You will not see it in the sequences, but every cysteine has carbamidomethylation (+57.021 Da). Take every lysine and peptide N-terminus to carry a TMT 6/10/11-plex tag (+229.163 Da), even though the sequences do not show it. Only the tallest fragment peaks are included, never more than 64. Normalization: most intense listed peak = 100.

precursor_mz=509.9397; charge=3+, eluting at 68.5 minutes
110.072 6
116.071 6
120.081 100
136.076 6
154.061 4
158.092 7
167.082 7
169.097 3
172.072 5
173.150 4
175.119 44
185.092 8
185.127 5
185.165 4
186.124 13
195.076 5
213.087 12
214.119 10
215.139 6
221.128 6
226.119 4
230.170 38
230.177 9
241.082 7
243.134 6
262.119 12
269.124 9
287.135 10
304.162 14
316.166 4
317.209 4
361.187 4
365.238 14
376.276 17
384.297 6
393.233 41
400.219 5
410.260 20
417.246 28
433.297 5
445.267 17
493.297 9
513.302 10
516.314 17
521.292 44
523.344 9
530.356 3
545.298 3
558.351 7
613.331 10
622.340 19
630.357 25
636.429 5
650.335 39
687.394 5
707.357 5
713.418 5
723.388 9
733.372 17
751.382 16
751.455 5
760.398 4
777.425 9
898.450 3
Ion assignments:
y1	175.12
y2	304.16
y3	417.25
y4	516.31
y5	630.36
y6	777.43
b1	393.23
b2	521.29
b3	650.34
b4	751.38
b5	898.45
y1-NH3	158.09
y2-NH3	287.14
y3-NH3	400.22
y5-NH3	613.33
y6-NH3	760.40
b4-H2O	733.37
a1	365.24
a2	493.30
a3	622.34
a4	723.39
internal NV-CO	186.12
internal NV	214.12
internal IE-CO	215.14
internal IE	243.13
internal FN	262.12
internal FNV	361.19
immonium F	120.08
immonium Y	136.08
tag ion	230.17
Peptide candidates:
* YQETFNVIER | confident
PTMs: only the fixed ones
Precursor mass error: +2.7 ppm
Share of listed intensity explained: 71%
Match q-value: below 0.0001
Protein: Delta(3,5)-Delta(2,4)-dienoyl-CoA isomerase, mitochondrial (ECH1, Q13011)
Neutral mass: 1526.797 Da
Order not fixed by the main ion series: none

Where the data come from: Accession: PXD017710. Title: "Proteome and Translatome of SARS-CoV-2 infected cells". Source species: Homo sapiens. Sample details: run type: fraction series; material: cells; fraction: 3. Proteins were digested with trypsin. Acquired on Q Exactive HF with HCD.